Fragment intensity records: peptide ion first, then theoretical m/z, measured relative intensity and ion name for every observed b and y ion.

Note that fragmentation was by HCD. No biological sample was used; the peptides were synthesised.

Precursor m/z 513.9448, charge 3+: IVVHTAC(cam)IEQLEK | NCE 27
mz 147.113 abund 11 = y(1)
mz 213.160 abund 32 = b(2)
mz 275.671 abund 4 = b(5)^2
mz 276.155 abund 9 = y(2)
mz 311.190 abund 3 = b(6)^2
mz 323.674 abund 1 = y(5)^2
mz 380.216 abund 4 = y(6)^2
mz 389.239 abund 9 = y(3)
mz 391.205 abund 14 = b(7)^2
mz 447.747 abund 2 = b(8)^2
mz 449.287 abund 3 = b(4)
mz 460.231 abund 6 = y(7)^2
mz 512.268 abund 3 = b(9)^2
mz 517.298 abund 16 = y(4)
mz 550.335 abund 3 = b(5)
mz 576.298 abund 3 = b(10)^2
mz 614.803 abund 42 = y(10)^2
mz 621.372 abund 7 = b(6)
mz 646.341 abund 42 = y(5)
mz 664.337 abund 100 = y(11)^2
mz 713.872 abund 82 = y(12)^2
mz 759.425 abund 16 = y(6)
mz 781.403 abund 21 = b(7)
mz 894.487 abund 4 = b(8)
mz 919.455 abund 10 = y(7)
mz 990.492 abund 7 = y(8)
mz 1023.529 abund 2 = b(9)
mz 1091.540 abund 18 = y(9)
mz 1151.588 abund 2 = b(10)
mz 1228.599 abund 1 = y(10)

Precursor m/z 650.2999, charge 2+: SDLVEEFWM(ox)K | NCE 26
mz 147.113 abund 7 = y(1)
mz 203.066 abund 12 = b(2)
mz 294.148 abund 10 = y(2)
mz 316.150 abund 69 = b(3)
mz 415.219 abund 17 = b(4)
mz 480.228 abund 13 = y(3)
mz 492.728 abund 4 = y(7)^2
mz 544.261 abund 6 = b(5)
mz 549.270 abund 8 = y(8)^2
mz 627.296 abund 18 = y(4)
mz 673.304 abund 4 = b(6)
mz 756.339 abund 25 = y(5)
mz 820.372 abund 3 = b(7)
mz 885.381 abund 100 = y(6)
mz 984.450 abund 48 = y(7)
mz 1006.452 abund 1 = b(8)
mz 1097.534 abund 10 = y(8)
mz 1153.487 abund 1 = b(9)

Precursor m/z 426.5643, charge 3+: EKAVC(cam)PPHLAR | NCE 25
mz 175.119 abund 3 = y(1)
mz 246.156 abund 4 = y(2)
mz 248.653 abund 5 = y(4)^2
mz 258.145 abund 4 = b(2)
mz 297.180 abund 11 = y(5)^2
mz 329.182 abund 6 = b(3)
mz 345.706 abund 68 = y(6)^2
mz 359.240 abund 12 = y(3)
mz 425.721 abund 100 = y(7)^2
mz 460.226 abund 1 = b(8)^2
mz 475.255 abund 16 = y(8)^2
mz 496.299 abund 10 = y(4)
mz 510.774 abund 51 = y(9)^2
mz 516.768 abund 2 = b(9)^2
mz 574.821 abund 4 = y(10)^2
mz 593.352 abund 26 = y(5)
mz 690.405 abund 74 = y(6)
mz 850.435 abund 16 = y(7)
mz 949.504 abund 2 = y(8)

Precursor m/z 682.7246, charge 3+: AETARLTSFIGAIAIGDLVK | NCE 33
mz 147.113 abund 12 = y(1)
mz 201.087 abund 11 = b(2)
mz 246.181 abund 11 = y(2)
mz 359.265 abund 13 = y(3)
mz 414.763 abund 2 = y(8)^2
mz 415.722 abund 1 = b(8)^2
mz 474.292 abund 10 = y(4)
mz 489.256 abund 7 = b(9)^2
mz 529.273 abund 4 = b(5)
mz 531.314 abund 46 = y(5)
mz 545.798 abund 3 = b(10)^2
mz 574.309 abund 15 = b(11)^2
mz 609.828 abund 11 = b(12)^2
mz 642.357 abund 3 = b(6)
mz 644.398 abund 58 = y(6)
mz 666.370 abund 3 = b(13)^2
mz 715.435 abund 100 = y(7)
mz 743.405 abund 8 = b(7)
mz 828.519 abund 32 = y(8)
mz 830.437 abund 20 = b(8)
mz 899.556 abund 12 = y(9)
mz 923.543 abund 5 = y(18)^2
mz 950.531 abund 7 = b(19)^2
mz 956.578 abund 64 = y(10)
mz 977.505 abund 77 = b(9)
mz 1069.662 abund 5 = y(11)
mz 1090.589 abund 15 = b(10)
mz 1147.611 abund 15 = b(11)
mz 1218.648 abund 43 = b(12)
mz 1331.732 abund 1 = b(13)

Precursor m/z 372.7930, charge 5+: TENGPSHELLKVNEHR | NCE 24
mz 175.119 abund 19 = y(1)
mz 231.098 abund 20 = b(2)
mz 278.135 abund 4 = y(4)^2
mz 312.178 abund 23 = y(2)
mz 327.670 abund 22 = y(5)^2
mz 336.870 abund 3 = y(8)^3
mz 345.140 abund 2 = b(3)
mz 391.717 abund 26 = y(6)^2
mz 402.162 abund 6 = b(4)
mz 425.570 abund 31 = y(10)^3
mz 441.220 abund 7 = y(3)
mz 448.259 abund 23 = y(7)^2
mz 454.581 abund 85 = y(11)^3
mz 486.932 abund 40 = y(12)^3
mz 504.801 abund 16 = y(8)^2
mz 505.939 abund 100 = y(13)^3
mz 543.953 abund 6 = y(14)^3
mz 555.263 abund 36 = y(4)
mz 569.322 abund 27 = y(9)^2
mz 637.852 abund 10 = y(10)^2
mz 654.332 abund 28 = y(5)
mz 681.368 abund 13 = y(11)^2
mz 782.427 abund 8 = y(6)

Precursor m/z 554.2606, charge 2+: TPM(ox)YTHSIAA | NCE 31
mz 161.092 abund 28 = y(2)
mz 199.108 abund 14 = b(2)
mz 274.176 abund 4 = y(3)
mz 346.143 abund 2 = b(3)
mz 374.160 abund 28 = b(6)^2
mz 417.676 abund 100 = b(7)^2
mz 474.218 abund 18 = b(8)^2
mz 498.267 abund 5 = y(5)
mz 503.737 abund 29 = y(9)^2
mz 509.206 abund 3 = b(4)
mz 509.737 abund 17 = b(9)^2
mz 599.315 abund 2 = y(6)
mz 610.254 abund 4 = b(5)
mz 747.313 abund 6 = b(6)
mz 762.378 abund 8 = y(7)
mz 834.345 abund 26 = b(7)
mz 909.413 abund 9 = y(8)
mz 947.429 abund 6 = b(8)
mz 1006.466 abund 3 = y(9)
mz 1018.466 abund 2 = b(9)

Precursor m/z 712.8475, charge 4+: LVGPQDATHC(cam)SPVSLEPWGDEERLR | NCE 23
mz 213.160 abund 18 = b(2)
mz 270.181 abund 3 = b(3)
mz 351.698 abund 1 = y(5)^2
mz 561.621 abund 3 = y(14)^3
mz 579.289 abund 7 = y(9)^2
mz 643.810 abund 1 = y(10)^2
mz 700.352 abund 1 = y(11)^2
mz 743.868 abund 7 = y(12)^2
mz 747.024 abund 3 = y(19)^3
mz 785.366 abund 4 = y(20)^3
mz 828.052 abund 1 = y(21)^3
mz 841.928 abund 8 = y(14)^2
mz 860.403 abund 8 = y(22)^3
mz 879.410 abund 100 = y(23)^3
mz 885.444 abund 3 = y(15)^2
mz 912.433 abund 5 = y(24)^3
mz 965.460 abund 1 = y(16)^2

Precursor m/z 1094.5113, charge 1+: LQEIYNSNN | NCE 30
mz 242.150 abund 38 = b(2)
mz 247.104 abund 9 = y(2)
mz 334.136 abund 10 = y(3)
mz 371.193 abund 100 = b(3)
mz 448.179 abund 7 = y(4)
mz 484.277 abund 17 = b(4)
mz 611.242 abund 7 = y(5)
mz 647.340 abund 6 = b(5)

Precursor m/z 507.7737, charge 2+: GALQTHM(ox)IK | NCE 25
mz 129.066 abund 8 = b(2)
mz 147.113 abund 33 = y(1)
mz 242.150 abund 49 = b(3)
mz 260.197 abund 15 = y(2)
mz 370.208 abund 10 = b(4)
mz 387.202 abund 26 = y(6)^2
mz 407.232 abund 23 = y(3)
mz 443.744 abund 100 = y(7)^2
mz 471.256 abund 9 = b(5)
mz 479.263 abund 19 = y(8)^2
mz 544.291 abund 32 = y(4)
mz 608.315 abund 11 = b(6)
mz 645.339 abund 82 = y(5)
mz 755.350 abund 16 = b(7)
mz 773.397 abund 51 = y(6)
mz 868.435 abund 39 = b(8)
mz 886.482 abund 14 = y(7)

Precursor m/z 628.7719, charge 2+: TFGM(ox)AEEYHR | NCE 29
mz 175.119 abund 30 = y(1)
mz 249.123 abund 30 = b(2)
mz 306.145 abund 25 = b(3)
mz 312.178 abund 9 = y(2)
mz 453.180 abund 8 = b(4)
mz 475.241 abund 21 = y(3)
mz 476.203 abund 6 = y(7)^2
mz 504.714 abund 72 = y(8)^2
mz 578.248 abund 21 = y(9)^2
mz 604.284 abund 22 = y(4)
mz 733.326 abund 36 = y(5)
mz 804.363 abund 74 = y(6)
mz 951.399 abund 17 = y(7)
mz 1008.420 abund 100 = y(8)

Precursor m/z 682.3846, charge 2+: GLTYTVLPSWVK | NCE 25
mz 147.113 abund 8 = y(1)
mz 171.113 abund 13 = b(2)
mz 246.181 abund 10 = y(2)
mz 272.160 abund 29 = b(3)
mz 435.224 abund 4 = b(4)
mz 536.271 abund 11 = b(5)
mz 546.808 abund 3 = y(9)^2
mz 597.332 abund 4 = y(10)^2
mz 616.345 abund 100 = y(5)
mz 635.340 abund 10 = b(6)
mz 729.429 abund 72 = y(6)
mz 748.424 abund 4 = b(7)
mz 828.498 abund 53 = y(7)
mz 929.545 abund 84 = y(8)
mz 1092.609 abund 33 = y(9)
mz 1193.656 abund 13 = y(10)